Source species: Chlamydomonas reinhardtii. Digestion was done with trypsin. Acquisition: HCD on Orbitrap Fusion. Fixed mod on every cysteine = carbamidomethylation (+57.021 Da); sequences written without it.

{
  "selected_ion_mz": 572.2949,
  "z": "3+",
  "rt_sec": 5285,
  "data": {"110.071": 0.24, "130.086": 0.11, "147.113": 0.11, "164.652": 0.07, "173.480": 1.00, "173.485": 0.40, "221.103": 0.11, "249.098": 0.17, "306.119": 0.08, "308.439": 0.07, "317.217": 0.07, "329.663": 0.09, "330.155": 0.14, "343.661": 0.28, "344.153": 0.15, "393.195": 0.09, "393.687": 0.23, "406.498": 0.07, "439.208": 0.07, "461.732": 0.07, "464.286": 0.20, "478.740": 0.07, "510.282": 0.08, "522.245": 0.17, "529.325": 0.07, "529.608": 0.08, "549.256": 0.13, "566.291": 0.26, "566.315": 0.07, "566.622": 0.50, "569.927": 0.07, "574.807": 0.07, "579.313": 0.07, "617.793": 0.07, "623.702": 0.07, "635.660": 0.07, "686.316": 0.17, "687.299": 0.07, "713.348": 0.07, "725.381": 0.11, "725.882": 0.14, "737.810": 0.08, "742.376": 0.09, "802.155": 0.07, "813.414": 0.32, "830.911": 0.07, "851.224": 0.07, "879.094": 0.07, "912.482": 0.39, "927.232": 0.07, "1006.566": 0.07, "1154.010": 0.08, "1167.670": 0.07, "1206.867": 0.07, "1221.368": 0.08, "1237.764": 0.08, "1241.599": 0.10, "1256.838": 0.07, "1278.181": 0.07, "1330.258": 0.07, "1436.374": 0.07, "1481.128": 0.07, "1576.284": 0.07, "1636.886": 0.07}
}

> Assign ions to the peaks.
{"566.622": "p-NH3^3", "912.482": "y8", "813.414": "y7", "343.661": "b6-H2O^2", "566.291": "p-H2O^3", "110.071": "immonium H", "393.687": "b7-NH3^2", "464.286": "y4", "686.316": "b6-H2O", "249.098": "b2-NH3", "344.153": "b6-NH3^2", "725.882": "y13^2 M+1", "549.256": "b5-H2O", "130.086": "y1-NH3", "725.381": "y13^2", "147.113": "y1", "742.376": "y6", "393.195": "b7-H2O^2", "529.608": "y14^3", "306.119": "b3-NH3", "687.299": "b6-NH3", "579.313": "y5", "317.217": "y3", "574.807": "y10^2", "478.740": "b9-NH3^2", "439.208": "HGPF internal"}

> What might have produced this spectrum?
QHGPFHVVAYDFGIK
Chance of being right: 99%